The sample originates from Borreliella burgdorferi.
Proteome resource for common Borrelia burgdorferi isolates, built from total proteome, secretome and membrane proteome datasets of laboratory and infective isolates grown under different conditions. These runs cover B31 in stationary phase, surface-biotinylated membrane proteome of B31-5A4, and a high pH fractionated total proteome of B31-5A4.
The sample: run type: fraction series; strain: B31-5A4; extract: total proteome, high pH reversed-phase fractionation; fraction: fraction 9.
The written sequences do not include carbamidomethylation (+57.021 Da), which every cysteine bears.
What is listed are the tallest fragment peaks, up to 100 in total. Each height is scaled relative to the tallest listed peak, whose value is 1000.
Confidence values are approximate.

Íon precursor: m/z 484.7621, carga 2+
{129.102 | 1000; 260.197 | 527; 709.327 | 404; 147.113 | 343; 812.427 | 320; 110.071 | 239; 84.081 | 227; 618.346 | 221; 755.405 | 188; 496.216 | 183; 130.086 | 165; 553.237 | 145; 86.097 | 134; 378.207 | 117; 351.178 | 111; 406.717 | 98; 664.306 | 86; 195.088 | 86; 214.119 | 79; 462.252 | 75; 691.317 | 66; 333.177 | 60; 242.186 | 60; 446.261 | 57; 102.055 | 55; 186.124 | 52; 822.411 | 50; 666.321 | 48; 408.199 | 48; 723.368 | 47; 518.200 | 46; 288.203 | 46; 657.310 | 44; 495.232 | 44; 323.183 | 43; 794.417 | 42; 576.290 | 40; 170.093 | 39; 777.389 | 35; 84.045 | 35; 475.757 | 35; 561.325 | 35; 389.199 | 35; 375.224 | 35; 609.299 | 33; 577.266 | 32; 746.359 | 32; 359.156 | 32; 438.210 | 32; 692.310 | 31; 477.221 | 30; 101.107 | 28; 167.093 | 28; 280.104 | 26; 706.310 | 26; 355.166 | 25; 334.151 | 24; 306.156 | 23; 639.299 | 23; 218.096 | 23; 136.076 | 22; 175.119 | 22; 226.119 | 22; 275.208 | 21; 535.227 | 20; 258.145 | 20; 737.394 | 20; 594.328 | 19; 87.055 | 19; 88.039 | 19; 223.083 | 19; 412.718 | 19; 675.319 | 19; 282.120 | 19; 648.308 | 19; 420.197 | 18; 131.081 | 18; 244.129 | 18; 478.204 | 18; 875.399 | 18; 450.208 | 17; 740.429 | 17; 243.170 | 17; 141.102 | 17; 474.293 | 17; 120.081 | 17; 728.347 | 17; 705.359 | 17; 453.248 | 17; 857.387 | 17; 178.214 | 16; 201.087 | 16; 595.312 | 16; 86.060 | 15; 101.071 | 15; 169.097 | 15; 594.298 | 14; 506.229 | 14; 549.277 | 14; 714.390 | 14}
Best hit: unknown
Measured neutral mass: 967.510 Da